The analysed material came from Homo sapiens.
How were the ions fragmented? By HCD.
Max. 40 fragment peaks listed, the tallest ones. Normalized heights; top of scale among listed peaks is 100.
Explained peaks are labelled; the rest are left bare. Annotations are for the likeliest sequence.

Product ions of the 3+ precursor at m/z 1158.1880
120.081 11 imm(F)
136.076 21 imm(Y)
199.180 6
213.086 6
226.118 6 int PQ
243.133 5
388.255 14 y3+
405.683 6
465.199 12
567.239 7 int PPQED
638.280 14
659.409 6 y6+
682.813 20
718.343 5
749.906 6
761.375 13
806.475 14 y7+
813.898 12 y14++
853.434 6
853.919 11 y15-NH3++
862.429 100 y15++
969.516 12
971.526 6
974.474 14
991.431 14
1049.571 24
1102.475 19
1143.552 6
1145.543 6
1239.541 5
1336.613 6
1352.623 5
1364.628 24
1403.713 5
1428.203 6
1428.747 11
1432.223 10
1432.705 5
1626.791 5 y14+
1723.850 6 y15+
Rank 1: (+43.01)-GEGSC(+57.02)YTSLISDIC(+57.02)YPPQEDSTYFTGILQK (0.60); or something unlisted (0.40)